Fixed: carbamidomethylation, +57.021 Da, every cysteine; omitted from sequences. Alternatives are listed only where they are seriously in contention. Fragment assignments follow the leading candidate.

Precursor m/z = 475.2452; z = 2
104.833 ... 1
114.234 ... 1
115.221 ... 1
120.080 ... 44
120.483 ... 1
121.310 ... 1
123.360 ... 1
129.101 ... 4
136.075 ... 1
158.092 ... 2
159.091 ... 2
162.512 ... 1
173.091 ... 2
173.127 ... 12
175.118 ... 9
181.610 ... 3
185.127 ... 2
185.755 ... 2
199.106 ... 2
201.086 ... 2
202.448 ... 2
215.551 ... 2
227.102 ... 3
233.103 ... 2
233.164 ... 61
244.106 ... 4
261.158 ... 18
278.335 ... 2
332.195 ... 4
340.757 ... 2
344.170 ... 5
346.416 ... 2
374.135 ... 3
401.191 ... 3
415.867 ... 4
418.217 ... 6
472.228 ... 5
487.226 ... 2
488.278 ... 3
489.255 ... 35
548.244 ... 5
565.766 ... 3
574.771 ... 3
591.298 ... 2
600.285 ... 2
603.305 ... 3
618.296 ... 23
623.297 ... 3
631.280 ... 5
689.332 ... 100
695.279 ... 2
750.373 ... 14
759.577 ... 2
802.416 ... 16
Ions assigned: y1+ = 175.118, y3+ = 418.217, y4+ = 489.255, y5+ = 618.296, y6+ = 689.332, y7+ = 802.416, b2+ = 261.158, b3+ = 332.195, y1-NH3+ = 158.092, y2-NH3+ = 344.170, y3-NH3+ = 401.191, y4-NH3+ = 472.228, y5-H2O+ = 600.285, a2+ = 233.164, int(AE-CO) = 173.091, int(LA) = 185.127, int(AE) = 201.086, int(GW) = 244.106, Imm-F = 120.080, Imm-W = 159.091
Best match: FLAEAGWR - secure, 99%
Explained intensity: 78% | Bond coverage: 6 of 7 | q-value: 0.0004 | Order not shown by the fragments: G6-W7

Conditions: Protease for the digest: trypsin. For these measurements the instrument was Orbitrap Fusion Lumos and fragmentation was done by HCD.